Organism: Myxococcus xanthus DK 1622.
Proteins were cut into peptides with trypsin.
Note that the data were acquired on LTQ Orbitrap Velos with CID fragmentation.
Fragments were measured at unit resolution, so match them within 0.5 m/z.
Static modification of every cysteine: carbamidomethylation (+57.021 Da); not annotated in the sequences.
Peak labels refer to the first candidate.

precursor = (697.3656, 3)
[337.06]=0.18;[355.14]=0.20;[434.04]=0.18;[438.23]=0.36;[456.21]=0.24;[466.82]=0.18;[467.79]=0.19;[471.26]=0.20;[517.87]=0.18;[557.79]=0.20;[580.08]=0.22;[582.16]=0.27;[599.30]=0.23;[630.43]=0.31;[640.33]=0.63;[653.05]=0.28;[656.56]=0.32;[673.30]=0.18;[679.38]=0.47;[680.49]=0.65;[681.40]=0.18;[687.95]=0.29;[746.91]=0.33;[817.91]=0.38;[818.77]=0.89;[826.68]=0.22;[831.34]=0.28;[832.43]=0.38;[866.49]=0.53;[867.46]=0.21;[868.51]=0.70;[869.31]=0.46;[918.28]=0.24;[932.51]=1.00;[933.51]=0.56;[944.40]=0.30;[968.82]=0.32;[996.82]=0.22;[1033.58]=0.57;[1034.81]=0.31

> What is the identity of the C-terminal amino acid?
It is arginine (R).

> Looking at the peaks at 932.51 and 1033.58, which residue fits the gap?
Here the gap is 101.07, a match for threonine (T) with its residue mass of 101.05.

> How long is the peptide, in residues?
18 residues.

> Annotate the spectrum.
355.14	b4+
438.23	b5-H2O+
456.21	b5+
466.82	y7++
580.08	b11++
630.43	y10++
687.95	y11++
817.91	y13++
831.34	b8+
868.51	y14++
918.28	y15++
932.51	y7+
933.51	y7+ M+1
944.40	b9+
968.82	y16++
996.82	y17++
1033.58	y8+

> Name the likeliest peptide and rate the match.
PGTVTPYDIITPYNHFVR - confident

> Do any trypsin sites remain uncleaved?
No missed sites.